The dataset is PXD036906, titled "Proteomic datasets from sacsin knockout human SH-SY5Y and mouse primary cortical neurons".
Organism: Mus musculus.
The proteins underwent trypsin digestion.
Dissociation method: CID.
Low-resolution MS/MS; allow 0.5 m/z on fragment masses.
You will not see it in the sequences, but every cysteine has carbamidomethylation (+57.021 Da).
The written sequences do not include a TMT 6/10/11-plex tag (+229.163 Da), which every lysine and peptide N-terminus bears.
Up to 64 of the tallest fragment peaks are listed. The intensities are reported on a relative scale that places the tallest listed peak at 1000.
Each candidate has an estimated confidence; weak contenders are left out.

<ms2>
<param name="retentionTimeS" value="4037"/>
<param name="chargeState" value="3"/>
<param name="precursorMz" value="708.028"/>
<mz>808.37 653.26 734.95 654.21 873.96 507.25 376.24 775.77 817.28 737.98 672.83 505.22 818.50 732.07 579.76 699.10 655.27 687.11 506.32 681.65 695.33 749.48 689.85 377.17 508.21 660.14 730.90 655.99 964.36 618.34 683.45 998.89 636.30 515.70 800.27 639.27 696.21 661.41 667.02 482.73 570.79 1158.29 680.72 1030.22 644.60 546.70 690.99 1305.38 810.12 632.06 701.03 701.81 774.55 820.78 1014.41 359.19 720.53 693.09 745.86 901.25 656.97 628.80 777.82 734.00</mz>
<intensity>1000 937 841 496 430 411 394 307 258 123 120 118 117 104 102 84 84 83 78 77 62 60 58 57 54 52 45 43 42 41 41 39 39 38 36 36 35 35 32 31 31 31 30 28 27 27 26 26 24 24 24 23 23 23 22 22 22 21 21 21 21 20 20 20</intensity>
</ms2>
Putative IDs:
* ANQQETEQFYFMK [firm]
Modifications: only the fixed ones | Formula: C90[13C]8H146N20[15N]2O28S | Intensity explained: 62% | Backbone bonds with an ion: 8 of 12 | Protein: SLIT-ROBO Rho GTPase-activating protein 1 (Srgap1, Q91Z69) | Position in protein: 430-442 | Species: Mus musculus | Measured neutral mass: 2121.062 Da
Fragment annotation:
359.19 → y1-NH3
376.24 → y1
377.17 → y1 iso1
507.25 → y2
508.21 → y2 iso1
515.70 → b7++
546.70 → y6++
579.76 → b8++
636.30 → y3-H2O
653.26 → b9++
734.95 → b10++
800.27 → b5
808.37 → b11++
817.28 → y4
873.96 → b12++
901.25 → b6
964.36 → y5
1305.38 → b9